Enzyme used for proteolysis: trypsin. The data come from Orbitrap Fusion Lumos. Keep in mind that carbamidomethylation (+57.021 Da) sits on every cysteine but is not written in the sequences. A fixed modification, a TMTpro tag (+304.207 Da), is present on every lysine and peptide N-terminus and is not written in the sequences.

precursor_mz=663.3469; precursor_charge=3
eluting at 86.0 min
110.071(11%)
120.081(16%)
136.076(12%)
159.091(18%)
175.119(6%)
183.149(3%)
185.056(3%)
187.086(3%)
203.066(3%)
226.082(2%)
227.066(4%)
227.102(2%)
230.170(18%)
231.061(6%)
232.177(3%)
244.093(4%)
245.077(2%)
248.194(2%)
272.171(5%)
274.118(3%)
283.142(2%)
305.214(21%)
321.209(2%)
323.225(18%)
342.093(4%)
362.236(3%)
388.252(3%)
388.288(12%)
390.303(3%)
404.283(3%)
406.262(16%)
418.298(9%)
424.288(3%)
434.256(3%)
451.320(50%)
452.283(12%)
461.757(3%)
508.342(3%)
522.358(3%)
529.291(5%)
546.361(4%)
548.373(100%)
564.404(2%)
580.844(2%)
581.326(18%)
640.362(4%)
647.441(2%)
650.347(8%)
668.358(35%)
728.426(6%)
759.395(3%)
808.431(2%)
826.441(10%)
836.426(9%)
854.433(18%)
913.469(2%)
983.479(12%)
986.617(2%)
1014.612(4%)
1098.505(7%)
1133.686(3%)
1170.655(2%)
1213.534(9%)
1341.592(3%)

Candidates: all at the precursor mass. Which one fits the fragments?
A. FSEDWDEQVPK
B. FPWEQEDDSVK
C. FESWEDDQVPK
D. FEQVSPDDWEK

Candidate C, FESWEDDQVPK.

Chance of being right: 0.99
Peak annotations: 120.081 = imm(F); 159.091 = imm(W); 203.066 = int DD-CO; 227.066 = int ED-H2O; 231.061 = int DD; 244.093 = int DQ; 245.077 = int ED; 274.118 = int SW; 305.214 = cleaved tag; 388.252 = y4++; 424.288 = a1; 451.320 = y1; 452.283 = b1; 548.373 = y2; 581.326 = b2; 640.362 = a3; 647.441 = y3; 650.347 = b3-H2O; 668.358 = b3; 826.441 = a4; 836.426 = b4-H2O; 854.433 = b4; 983.479 = b5; 1098.505 = b6; 1213.534 = b7; 1341.592 = b8